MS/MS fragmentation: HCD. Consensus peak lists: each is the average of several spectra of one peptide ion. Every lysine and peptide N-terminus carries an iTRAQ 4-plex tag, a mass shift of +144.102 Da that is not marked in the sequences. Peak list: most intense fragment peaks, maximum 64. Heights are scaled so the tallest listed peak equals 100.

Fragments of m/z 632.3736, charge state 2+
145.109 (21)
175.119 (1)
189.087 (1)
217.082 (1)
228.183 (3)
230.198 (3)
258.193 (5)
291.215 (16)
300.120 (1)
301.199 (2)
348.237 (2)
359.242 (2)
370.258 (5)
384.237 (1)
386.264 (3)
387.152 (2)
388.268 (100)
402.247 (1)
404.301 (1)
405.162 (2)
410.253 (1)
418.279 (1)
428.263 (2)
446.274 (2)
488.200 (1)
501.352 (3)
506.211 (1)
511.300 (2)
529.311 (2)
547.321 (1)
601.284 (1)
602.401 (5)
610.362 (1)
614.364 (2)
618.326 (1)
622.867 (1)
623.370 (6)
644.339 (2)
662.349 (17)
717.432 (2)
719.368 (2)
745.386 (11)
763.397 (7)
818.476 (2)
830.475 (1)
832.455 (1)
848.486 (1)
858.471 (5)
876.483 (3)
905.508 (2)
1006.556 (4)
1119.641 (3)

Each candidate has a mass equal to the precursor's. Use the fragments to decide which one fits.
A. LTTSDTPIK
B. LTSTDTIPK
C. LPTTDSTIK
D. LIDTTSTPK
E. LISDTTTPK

Best fit: B
Matched ions (b and y): 12 for A, 15 for B, 4 for C, 5 for D and 5 for E.

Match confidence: near certain, 99%
Peak assignments: y2 = 388.27, tag ion = 145.11, b5 = 662.35, y1 = 291.22, b6-H2O = 745.39, b6 = 763.40, parent-H2O++ = 623.37, y4 = 602.40, b1 = 258.19, y2-H2O = 370.26, b7-H2O = 858.47, y8 = 1006.56, a1 = 230.20, y3 = 501.35, b7 = 876.48, y7 = 905.51, y5 = 717.43, b3-H2O = 428.26, b4-H2O = 529.31, b5-H2O = 644.34, b2 = 359.24, y6 = 818.48, b3 = 446.27, internal TSTD = 405.16, b4 = 547.32, internal TD = 217.08, a7 = 848.49, a3 = 418.28, internal TS = 189.09